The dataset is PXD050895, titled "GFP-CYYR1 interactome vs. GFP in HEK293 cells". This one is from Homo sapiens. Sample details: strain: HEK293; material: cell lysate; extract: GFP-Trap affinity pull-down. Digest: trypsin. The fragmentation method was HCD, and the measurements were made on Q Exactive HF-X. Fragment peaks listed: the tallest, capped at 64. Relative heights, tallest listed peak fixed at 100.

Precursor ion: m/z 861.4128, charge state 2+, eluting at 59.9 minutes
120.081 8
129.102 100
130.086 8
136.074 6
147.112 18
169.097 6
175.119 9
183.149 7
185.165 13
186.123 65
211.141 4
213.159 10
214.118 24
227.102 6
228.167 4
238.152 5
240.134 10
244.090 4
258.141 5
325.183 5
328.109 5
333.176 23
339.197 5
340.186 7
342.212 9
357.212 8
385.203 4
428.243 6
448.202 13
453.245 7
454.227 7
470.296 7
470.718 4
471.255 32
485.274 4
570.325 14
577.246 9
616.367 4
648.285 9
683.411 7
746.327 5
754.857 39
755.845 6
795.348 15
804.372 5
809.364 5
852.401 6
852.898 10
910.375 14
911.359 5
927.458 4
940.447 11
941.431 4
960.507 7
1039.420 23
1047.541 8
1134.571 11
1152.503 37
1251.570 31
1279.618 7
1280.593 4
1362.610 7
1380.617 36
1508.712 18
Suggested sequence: NVKEVLEDFAEDGEK
Est. probability: 0.99
Lower-ranked matches: -
Modifications: none
Formula: C74H116N18O29
Calculated monoisotopic mass: 1720.8156 Da
Error: -2.6 ppm
Cleavages seen: 12 of 14
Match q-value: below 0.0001
Peak annotations:
- 120.081: imm. F
- 129.102: y1-H2O
- 130.086: y1-NH3
- 147.112: y1
- 185.165: internal-VL-CO
- 186.123: a2
- 213.159: internal-VL
- 214.118: b2
- 258.141: y2-H2O
- 325.183: b3-NH3
- 333.176: y3
- 342.212: b3
- 357.212: internal-VKE
- 448.202: y4
- 453.245: b4-H2O
- 454.227: b4-NH3
- 470.296: internal-KEVL
- 471.255: b4
- 570.325: b5
- 577.246: y5
- 648.285: y6
- 683.411: b6
- 754.857: y13++
- 795.348: y7
- 852.401: parent-H2O++
- 852.898: parent-NH3++
- 910.375: y8
- 1039.420: y9
- 1152.503: y10
- 1251.570: y11
- 1362.610: y12-H2O
- 1380.617: y12
- 1508.712: y13